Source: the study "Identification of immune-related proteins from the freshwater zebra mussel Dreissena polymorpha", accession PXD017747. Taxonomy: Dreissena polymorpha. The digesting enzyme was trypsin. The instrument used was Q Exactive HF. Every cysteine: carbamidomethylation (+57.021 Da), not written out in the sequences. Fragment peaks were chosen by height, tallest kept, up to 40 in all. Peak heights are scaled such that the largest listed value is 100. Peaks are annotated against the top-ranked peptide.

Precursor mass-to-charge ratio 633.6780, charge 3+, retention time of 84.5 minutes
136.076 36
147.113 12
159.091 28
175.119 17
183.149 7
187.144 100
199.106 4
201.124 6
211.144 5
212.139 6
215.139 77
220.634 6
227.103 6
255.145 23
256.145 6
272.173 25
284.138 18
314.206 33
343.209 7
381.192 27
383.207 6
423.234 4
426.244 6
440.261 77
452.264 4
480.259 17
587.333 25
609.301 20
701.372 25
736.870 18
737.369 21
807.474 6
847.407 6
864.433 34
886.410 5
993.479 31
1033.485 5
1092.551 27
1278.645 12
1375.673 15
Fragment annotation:
* 187.144 = a(2)
* 215.139 = b(2)
* 440.261 = y(4)
* 136.076 = immonium Y
* 864.433 = y(7)
* 314.206 = b(3)
* 993.479 = y(8)
* 159.091 = immonium W
* 1092.551 = y(9)
* 381.192 = internal PPW
* 272.173 = y(2)
* 587.333 = y(5)
* 701.372 = y(6)
* 255.145 = y(2)-17
* 737.369 = y(12)^2 M+1
* 609.301 = internal PPWVE
* 284.138 = internal PW
* 736.870 = y(12)^2
* 175.119 = y(1)
* 480.259 = internal PPWV
* 1375.673 = y(11)
* 183.149 = internal LP-28
* 343.209 = y(3)
* 383.207 = internal PWV
* 220.634 = y(4)^2
* 807.474 = b(7)
* 256.145 = internal PW-28
* 847.407 = y(7)-17
* 211.144 = internal LP
* 423.234 = y(4)-17
Proposed peptides:
* TLVLPPWVEYNFPAPR 99%
PTMs: none | Formula: C93H135N21O22 | Error: +1.6 ppm | Matched intensity: 92% | Cleavages seen: 13 of 15 | Protein: GDP-fucose protein O-fucosyltransferase 1 (DPMN_165143, A0A9D4IW36) | Taxon: Dreissena polymorpha | Neutral mass: 1898.012 Da | Order not shown by the fragments: T1-L2, P6-W7